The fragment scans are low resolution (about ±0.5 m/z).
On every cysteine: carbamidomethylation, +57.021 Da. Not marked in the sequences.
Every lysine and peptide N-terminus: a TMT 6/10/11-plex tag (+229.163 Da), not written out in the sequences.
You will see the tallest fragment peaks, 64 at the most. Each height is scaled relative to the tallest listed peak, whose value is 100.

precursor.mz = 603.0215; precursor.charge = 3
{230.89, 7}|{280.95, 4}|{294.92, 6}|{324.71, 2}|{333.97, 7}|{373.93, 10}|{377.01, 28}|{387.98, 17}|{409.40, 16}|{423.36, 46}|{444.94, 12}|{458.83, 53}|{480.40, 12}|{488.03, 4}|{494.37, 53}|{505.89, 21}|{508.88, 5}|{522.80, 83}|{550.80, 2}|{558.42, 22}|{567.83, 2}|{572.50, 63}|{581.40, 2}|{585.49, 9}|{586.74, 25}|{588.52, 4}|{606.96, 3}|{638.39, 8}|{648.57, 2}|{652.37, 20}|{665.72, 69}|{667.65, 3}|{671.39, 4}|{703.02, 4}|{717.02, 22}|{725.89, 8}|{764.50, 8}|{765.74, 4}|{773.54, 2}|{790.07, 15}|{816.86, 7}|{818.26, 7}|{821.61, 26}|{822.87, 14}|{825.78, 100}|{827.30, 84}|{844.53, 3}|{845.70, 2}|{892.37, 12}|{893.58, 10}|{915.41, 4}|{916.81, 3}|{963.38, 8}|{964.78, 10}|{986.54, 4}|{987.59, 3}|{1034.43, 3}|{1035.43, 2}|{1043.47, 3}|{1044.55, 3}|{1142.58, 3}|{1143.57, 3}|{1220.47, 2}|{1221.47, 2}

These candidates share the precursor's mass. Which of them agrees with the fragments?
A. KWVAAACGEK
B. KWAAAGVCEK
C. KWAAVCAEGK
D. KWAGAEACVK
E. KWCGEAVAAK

Best fit: B

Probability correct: 99%
Fragment annotation: 508.88 [y8-H2O^2], 522.80 [b6^2], 652.37 [b8^2], 665.72 [y3], 764.50 [y4], 773.54 [b2], 821.61 [y5], 844.53 [b3], 845.70 [b3+i], 892.37 [y6]